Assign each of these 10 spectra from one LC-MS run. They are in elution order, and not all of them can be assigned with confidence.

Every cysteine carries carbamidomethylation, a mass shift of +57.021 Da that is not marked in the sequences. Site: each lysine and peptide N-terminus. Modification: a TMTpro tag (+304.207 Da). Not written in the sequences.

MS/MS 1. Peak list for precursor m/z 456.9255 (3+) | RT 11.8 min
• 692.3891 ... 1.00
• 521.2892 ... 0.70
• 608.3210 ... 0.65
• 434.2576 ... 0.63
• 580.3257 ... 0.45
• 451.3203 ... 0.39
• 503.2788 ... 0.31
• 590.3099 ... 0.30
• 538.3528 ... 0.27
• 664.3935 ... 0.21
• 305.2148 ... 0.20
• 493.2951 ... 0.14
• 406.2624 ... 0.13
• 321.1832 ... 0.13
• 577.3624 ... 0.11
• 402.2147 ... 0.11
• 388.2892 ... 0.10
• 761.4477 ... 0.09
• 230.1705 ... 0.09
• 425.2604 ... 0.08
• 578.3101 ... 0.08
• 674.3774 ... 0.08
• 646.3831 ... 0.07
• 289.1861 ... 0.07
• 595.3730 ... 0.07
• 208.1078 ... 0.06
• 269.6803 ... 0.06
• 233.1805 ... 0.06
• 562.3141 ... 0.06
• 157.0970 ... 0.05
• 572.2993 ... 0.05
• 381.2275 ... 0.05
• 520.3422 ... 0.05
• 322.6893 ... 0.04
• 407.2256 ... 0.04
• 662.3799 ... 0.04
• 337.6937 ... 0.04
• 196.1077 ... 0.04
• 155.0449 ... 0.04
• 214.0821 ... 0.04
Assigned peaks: nothing assigned
Assignment: no reliable match

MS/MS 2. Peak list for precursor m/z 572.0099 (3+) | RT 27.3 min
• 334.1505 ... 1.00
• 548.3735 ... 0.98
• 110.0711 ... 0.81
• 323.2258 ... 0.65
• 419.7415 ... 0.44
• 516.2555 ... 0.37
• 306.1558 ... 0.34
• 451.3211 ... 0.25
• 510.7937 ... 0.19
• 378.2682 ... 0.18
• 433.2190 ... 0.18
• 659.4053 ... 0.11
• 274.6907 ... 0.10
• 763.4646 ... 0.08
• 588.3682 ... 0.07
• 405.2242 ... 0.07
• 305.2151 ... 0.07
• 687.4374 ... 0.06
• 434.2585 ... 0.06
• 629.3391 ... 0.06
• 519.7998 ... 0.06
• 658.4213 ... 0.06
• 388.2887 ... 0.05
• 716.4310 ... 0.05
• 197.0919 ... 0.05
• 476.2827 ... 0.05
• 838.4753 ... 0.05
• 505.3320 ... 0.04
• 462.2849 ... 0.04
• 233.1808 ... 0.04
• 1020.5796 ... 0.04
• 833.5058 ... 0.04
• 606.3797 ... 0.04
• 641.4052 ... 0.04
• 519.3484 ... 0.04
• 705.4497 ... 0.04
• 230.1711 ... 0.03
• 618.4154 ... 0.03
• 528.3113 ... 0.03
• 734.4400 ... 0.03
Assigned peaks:
* 451.3211 = y1 +K
* 548.3735 = y2 +P
* 274.6907 = y2 2+
* 763.4646 = y4 +SQ
* 838.4753 = b5
* 419.7415 = b5 2+
* 476.2827 = b6 2+ +L
* 519.7998 = b7 2+ +S
* 658.4213 = y3-H2O
* 659.4053 = y3-NH3
* 1020.5796 = b7-H2O
* 510.7937 = b7-H2O 2+
* 334.1505 = internal-N[-17.0265]HV
* 110.0711 = H immonium
* 305.2151 = intact tag
Assignment: VN[-17.0265]HVTLSQPK
Certainty: 60%
Alternatives: none close

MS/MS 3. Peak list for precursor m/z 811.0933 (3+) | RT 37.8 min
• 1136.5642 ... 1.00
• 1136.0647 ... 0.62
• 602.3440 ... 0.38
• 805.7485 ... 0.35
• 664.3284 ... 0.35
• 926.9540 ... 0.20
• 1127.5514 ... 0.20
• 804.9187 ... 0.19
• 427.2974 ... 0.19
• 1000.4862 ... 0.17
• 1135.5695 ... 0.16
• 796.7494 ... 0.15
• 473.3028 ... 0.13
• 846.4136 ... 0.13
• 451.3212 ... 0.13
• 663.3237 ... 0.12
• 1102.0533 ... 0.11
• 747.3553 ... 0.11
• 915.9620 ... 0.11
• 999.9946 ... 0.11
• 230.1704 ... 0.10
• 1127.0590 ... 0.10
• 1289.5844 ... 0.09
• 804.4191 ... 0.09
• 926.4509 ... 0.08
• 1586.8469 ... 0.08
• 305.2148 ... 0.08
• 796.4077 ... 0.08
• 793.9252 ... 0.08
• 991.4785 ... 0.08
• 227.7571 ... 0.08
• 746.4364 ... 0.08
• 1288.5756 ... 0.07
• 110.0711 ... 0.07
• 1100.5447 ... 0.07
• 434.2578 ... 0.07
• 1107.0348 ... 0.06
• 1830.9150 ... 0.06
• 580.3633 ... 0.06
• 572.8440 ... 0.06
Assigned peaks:
* 451.3212 = y1 +K
* 602.3440 = y2 +E[+21.9819]
* 846.4136 = y4 +ED
* 1288.5756 = y8
* 434.2578 = b1 +E
* 746.4364 = b4 +LAQ
* 305.2148 = intact tag
* 1289.5844 = y8 isotope
Assignment: ELAQIAGRPTEDEDEK plus a sodium ion in place of a proton (+21.982 Da), site not determined
Certainty: 40%
Alternatives: none close

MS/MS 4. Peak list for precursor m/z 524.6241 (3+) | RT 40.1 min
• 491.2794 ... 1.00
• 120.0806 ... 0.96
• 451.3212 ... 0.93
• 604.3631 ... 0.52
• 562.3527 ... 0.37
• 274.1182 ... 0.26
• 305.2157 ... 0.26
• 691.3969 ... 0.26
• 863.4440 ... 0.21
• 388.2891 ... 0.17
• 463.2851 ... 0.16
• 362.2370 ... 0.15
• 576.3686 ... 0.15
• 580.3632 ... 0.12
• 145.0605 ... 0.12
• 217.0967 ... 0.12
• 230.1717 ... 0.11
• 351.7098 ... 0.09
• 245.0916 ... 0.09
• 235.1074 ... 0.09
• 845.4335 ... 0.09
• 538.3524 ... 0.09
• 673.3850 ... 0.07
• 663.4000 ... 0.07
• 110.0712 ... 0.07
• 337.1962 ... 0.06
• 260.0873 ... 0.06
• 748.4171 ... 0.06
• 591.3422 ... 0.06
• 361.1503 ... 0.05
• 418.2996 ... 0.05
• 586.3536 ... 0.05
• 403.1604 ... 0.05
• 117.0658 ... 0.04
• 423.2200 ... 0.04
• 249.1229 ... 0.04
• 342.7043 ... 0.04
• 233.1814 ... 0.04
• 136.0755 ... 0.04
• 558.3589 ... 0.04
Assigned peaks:
* 451.3212 = y1 +K
* 580.3632 = y2 +E
* 362.2370 = b1 +G
* 491.2794 = b2 +E
* 604.3631 = b3 +L
* 691.3969 = b4 +S
* 748.4171 = b5 +G
* 845.4335 = b6 +D[-18.0106]
* 562.3527 = y2-H2O
* 586.3536 = b3-H2O
* 673.3850 = b4-H2O
* 463.2851 = a2
* 576.3686 = a3
* 663.4000 = a4
* 117.0658 = internal-SG-CO
* 145.0605 = internal-SG
* 217.0967 = internal-D[-18.0106]F-CO
* 245.0916 = internal-D[-18.0106]F
* 120.0806 = F immonium
* 305.2157 = intact tag
Assignment: GELSGD[-18.0106]FEK
Certainty: 70%
Alternatives: GELSGDFE[-18.0106]K (15%)
The site of the modification is ambiguous.
Source protein: Annexin A6 (ANXA6, P08133)

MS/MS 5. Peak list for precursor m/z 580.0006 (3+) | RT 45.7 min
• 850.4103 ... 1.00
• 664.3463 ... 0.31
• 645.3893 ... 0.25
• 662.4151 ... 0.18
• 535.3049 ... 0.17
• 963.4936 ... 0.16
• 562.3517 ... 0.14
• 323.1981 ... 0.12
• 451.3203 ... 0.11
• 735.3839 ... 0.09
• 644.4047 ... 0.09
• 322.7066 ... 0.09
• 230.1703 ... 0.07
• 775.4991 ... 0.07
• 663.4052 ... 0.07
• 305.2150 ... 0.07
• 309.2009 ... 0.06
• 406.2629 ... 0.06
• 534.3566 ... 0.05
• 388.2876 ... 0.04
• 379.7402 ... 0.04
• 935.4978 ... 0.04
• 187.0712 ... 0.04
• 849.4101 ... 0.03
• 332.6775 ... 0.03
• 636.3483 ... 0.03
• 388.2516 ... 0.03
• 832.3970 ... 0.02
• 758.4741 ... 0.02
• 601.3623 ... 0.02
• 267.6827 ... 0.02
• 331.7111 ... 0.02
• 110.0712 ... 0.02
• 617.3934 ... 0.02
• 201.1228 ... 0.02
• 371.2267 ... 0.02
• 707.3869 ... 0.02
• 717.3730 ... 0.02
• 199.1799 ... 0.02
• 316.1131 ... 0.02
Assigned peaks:
* 451.3203 = y1 +K
* 534.3566 = y2 +T[-18.0106]
* 267.6827 = y2 2+
* 662.4151 = y3 +Q
* 331.7111 = y3 2+
* 775.4991 = y4 +L
* 388.2516 = y4 2+
* 406.2629 = b1 +T
* 535.3049 = b2 +E
* 664.3463 = b3 +E
* 735.3839 = b4 +A
* 850.4103 = b5 +D
* 963.4936 = b6 +L
* 644.4047 = y3-H2O
* 645.3893 = y3-NH3
* 322.7066 = y3-H2O 2+
* 323.1981 = y3-NH3 2+
* 758.4741 = y4-NH3
* 379.7402 = y4-NH3 2+
* 717.3730 = b4-H2O
* 832.3970 = b5-H2O
* 636.3483 = a3
* 707.3869 = a4
* 935.4978 = a6
* 187.0712 = internal-AD
* 316.1131 = internal-EAD
* 305.2150 = intact tag
Assignment: TEEADLLQT[-18.0106]K
Certainty: 90%
Alternatives: none close
PTMs: dehydration on T9; Chemical formula: C64[13C]14H130N14[15N]4O25; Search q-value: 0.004; Source protein: Structural maintenance of chromosomes protein 2 (SMC2, O95347)

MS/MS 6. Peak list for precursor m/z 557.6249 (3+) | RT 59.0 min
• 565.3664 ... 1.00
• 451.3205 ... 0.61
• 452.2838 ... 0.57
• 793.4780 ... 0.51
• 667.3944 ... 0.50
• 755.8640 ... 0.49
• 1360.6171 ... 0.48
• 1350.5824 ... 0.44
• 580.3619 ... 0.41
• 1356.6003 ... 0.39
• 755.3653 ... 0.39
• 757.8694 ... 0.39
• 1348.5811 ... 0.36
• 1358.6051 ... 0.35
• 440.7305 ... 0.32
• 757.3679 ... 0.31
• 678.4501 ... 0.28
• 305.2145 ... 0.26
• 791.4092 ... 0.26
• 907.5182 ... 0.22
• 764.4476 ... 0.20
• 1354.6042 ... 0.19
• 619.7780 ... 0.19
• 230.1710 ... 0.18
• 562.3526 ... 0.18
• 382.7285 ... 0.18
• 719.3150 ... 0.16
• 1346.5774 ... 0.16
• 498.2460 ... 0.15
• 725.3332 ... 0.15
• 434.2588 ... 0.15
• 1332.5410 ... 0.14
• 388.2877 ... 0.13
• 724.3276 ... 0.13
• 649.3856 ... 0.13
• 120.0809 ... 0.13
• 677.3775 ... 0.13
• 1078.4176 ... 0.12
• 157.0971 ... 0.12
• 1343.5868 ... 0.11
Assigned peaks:
* 451.3205 = y1 +K
* 440.7305 = y4 2+ +FE[+21.9819]M
* 498.2460 = y5 2+ +D
* 434.2588 = b1 +E
* 791.4092 = b4 +LED
* 120.0809 = F immonium
* 305.2145 = intact tag
Assignment: ELEDFEMK + a sodium ion in place of a proton (+21.982 Da) (site open)
Certainty: 40%
Alternatives: none close

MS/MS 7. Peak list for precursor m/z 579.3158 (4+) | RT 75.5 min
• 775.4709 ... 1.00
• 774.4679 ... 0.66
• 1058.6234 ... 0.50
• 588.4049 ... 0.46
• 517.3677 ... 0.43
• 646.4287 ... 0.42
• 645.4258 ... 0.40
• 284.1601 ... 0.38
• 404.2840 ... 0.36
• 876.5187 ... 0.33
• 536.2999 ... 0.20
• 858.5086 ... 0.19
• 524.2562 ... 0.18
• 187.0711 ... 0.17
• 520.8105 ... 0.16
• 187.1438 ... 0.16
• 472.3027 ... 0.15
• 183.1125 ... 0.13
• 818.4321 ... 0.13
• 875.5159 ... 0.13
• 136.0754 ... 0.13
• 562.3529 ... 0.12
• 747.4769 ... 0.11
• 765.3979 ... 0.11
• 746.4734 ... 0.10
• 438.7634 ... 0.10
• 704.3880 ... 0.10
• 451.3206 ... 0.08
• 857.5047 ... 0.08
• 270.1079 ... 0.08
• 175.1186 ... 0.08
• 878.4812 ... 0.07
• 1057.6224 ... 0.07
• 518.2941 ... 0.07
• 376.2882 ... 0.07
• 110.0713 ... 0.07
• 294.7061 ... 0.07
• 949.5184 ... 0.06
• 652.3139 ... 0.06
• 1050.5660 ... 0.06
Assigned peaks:
* 175.1186 = y1 +R
* 524.2562 = y4 +PHD
* 652.3139 = y5 +Q
* 765.3979 = y6 +L
* 878.4812 = y7 +L
* 949.5184 = y8 +A
* 1050.5660 = y9 +T
* 536.2999 = b3 +SGS
* 704.3880 = b5 +PA
* 818.4321 = b6 +N
* 110.0713 = H immonium
* 136.0754 = Y immonium
Assignment: SGSPANLAVYTALLQPHDR
Certainty: 99%
Alternatives: none close
PTMs: only the fixed ones; Chemical formula: C96[13C]7H165N27[15N]2O31; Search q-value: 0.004; Source protein: Serine hydroxymethyltransferase, mitochondrial (SHMT2, P34897); Termini: one end was not made by the enzyme

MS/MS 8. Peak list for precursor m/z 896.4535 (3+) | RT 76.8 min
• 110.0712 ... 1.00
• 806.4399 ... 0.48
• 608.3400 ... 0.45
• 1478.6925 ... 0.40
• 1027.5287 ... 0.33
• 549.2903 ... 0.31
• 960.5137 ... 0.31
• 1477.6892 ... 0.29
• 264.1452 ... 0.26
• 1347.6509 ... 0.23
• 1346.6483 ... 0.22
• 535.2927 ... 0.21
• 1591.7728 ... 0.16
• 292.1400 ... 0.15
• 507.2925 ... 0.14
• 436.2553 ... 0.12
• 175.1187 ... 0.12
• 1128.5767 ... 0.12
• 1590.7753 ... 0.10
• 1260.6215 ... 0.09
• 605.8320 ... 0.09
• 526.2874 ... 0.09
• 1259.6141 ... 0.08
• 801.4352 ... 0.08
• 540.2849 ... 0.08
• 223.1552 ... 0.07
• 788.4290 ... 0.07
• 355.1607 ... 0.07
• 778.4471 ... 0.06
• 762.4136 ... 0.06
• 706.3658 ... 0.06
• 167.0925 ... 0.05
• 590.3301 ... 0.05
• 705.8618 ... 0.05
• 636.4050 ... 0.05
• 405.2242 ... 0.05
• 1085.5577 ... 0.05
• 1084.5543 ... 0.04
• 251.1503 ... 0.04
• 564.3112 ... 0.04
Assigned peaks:
* 175.1187 = y1 +R
* 801.4352 = y6
* 1027.5287 = y8 +PE
* 1128.5767 = y9 +T
* 1259.6141 = y10 +M
* 1346.6483 = y11 +S
* 1477.6892 = y12 +M
* 1590.7753 = y13 +I
* 436.2553 = b1 +M
* 507.2925 = b2 +A
* 608.3400 = b3 +T
* 806.4399 = b5 +PT
* 960.5137 = b7 +PG
* 549.2903 = b8 2+ +H
* 605.8320 = b9 2+ +I
* 590.3301 = b3-H2O
* 788.4290 = b5-H2O
* 540.2849 = b8-H2O 2+
* 705.8618 = b11-H2O 2+
* 778.4471 = a5
* 223.1552 = internal-HI-CO
* 251.1503 = internal-HI
* 292.1400 = internal-PGH
* 355.1607 = internal-PEQ
* 405.2242 = internal-PGHI
* 110.0712 = H immonium
* 706.3658 = b11-H2O 2+ isotope
* 1260.6215 = y10 isotope
* 1347.6509 = y11 isotope
* 1478.6925 = y12 isotope
* 1591.7728 = y13 isotope
Assignment: MATPTPGHIMSMTPEQLQAWR
Certainty: 99%
Alternatives: none close
PTMs: only the fixed ones; Chemical formula: C111[13C]7H188N30[15N]2O33S3; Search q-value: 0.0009; Source protein: Splicing factor 3B subunit 1 (SF3B1, O75533); Termini: one end was not made by the enzyme

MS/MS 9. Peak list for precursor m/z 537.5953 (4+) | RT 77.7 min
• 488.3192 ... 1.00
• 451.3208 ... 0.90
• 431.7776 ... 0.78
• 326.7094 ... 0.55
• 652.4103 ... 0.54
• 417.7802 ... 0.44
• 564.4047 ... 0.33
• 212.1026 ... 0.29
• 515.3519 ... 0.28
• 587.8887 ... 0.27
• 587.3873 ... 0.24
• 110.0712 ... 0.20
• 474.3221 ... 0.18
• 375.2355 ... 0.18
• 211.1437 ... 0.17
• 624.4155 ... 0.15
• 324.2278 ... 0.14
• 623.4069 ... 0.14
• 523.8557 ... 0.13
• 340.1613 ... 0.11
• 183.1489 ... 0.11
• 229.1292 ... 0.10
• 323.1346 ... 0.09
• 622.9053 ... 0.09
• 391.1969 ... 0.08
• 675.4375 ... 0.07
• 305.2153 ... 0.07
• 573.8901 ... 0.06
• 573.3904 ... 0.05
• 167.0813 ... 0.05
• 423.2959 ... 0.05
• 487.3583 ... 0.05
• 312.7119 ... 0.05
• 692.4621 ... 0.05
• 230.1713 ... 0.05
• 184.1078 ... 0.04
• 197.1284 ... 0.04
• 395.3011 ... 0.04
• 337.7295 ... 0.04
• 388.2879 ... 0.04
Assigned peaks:
* 451.3208 = y1 +K
* 564.4047 = y2 +L
* 692.4621 = y3 +Q
* 515.3519 = b2 +PL
* 652.4103 = b3 +H
* 326.7094 = b3 2+
* 375.2355 = b4 2+ +P
* 431.7776 = b5 2+ +L
* 488.3192 = b6 2+ +L
* 587.3873 = b8 2+ +VV
* 622.9053 = b9 2+ +A
* 675.4375 = y3-NH3
* 487.3583 = a2
* 624.4155 = a3
* 183.1489 = internal-PL-CO
* 184.1078 = internal-PN-CO
* 211.1437 = internal-PL
* 212.1026 = internal-PN
* 324.2278 = internal-PLL
* 340.1613 = internal-PNQ
* 423.2959 = internal-PLLV
* 110.0712 = H immonium
* 305.2153 = intact tag
* 587.8887 = b8 2+ isotope
Assignment: PLHPLLVVAPNQLK
Certainty: 99%
Alternatives: none close
PTMs: only the fixed ones; Chemical formula: C89[13C]14H173N21[15N]4O23; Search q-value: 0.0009; Source protein: Zinc phosphodiesterase ELAC protein 2 (ELAC2, Q9BQ52)

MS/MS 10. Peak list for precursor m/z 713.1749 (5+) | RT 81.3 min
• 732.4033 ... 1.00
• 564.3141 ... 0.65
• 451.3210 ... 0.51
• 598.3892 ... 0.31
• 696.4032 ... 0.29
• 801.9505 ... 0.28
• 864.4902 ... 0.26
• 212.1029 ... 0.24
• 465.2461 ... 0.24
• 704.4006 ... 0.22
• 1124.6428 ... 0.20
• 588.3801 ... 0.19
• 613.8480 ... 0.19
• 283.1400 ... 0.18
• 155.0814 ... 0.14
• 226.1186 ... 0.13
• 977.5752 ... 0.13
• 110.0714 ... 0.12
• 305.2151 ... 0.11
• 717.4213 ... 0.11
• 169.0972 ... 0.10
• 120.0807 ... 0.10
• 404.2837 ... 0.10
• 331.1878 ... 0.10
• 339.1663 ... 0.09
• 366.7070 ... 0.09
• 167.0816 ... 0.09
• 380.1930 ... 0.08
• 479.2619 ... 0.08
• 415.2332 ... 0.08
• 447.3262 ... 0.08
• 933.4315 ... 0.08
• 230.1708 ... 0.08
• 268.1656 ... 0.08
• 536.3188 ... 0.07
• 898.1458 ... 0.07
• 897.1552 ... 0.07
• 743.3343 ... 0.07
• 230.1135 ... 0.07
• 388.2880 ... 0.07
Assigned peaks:
* 451.3210 = y1 +K
* 588.3801 = y2 +H
* 717.4213 = y3 +E
* 864.4902 = y4 +F
* 977.5752 = y5 +I
* 1124.6428 = y6 +F
* 696.4032 = y9 2+ +PAV
* 801.9505 = y11 2+ +PN
* 465.2461 = b1 +C
* 564.3141 = b2 +V
* 732.4033 = b4 +PA
* 536.3188 = a2
* 155.0814 = internal-PG
* 169.0972 = internal-PA
* 212.1029 = internal-PN
* 226.1186 = internal-QP
* 230.1135 = internal-TQ
* 268.1656 = internal-VPA
* 283.1400 = internal-NPA
* 380.1930 = internal-PNPA
* 415.2332 = internal-PAVF
* 479.2619 = internal-PNPAV
* 110.0714 = H immonium
* 120.0807 = F immonium
* 305.2151 = intact tag
Assignment: CVPAPGAGASGGTSPSATQPNPAVFIFEHK selected as M+1
Certainty: 85%
Alternatives: none close
PTMs: only the fixed ones; Chemical formula: C146[13C]14H248N38[15N]4O47S; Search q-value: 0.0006; Source protein: TBC1 domain family member 4 (TBC1D4, O60343)

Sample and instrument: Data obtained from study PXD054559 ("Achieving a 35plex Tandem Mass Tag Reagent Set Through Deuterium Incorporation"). Sample organism: Homo sapiens. Conditions of this sample: material: cells. For digestion, trypsin was used. Fragmentation was carried out by HCD.